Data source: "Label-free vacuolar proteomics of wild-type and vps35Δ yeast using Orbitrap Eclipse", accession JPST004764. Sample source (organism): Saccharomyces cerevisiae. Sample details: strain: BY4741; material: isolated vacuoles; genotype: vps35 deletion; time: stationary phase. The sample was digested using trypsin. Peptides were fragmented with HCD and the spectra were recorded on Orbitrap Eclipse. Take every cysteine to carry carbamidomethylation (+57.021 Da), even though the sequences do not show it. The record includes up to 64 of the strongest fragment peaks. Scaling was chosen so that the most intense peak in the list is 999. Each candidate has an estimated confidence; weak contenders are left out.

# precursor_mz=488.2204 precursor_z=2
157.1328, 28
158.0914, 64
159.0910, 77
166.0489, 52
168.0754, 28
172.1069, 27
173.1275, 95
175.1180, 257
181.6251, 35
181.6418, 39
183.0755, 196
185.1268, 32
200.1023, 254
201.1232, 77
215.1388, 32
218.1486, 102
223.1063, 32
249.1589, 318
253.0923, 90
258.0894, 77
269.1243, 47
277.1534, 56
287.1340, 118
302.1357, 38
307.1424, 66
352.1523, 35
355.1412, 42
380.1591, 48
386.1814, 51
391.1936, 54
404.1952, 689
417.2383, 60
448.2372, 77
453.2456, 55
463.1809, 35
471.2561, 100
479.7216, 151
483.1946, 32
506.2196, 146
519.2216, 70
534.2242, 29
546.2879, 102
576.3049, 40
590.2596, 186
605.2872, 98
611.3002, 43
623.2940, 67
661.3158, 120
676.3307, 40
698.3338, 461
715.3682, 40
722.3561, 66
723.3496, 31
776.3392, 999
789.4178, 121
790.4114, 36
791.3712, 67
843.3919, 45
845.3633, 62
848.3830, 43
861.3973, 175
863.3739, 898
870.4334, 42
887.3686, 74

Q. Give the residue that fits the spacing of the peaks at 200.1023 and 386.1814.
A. The residue mass of tryptophan (W) is 186.0793, which matches the gap of 186.0791.

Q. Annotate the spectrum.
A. 307.1424 is y2, 404.1952 is y3, 519.2216 is y4, 590.2596 is y5, 776.3392 is y6, 200.1023 is b2, 386.1814 is b3, 380.1591 is y6-17^2, 887.3686 is y7-17, 183.0755 is b2-17, 172.1069 is a2, 159.0910 is immonium W

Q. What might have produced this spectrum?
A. AQWADPCK
Confidence in the match: 0.99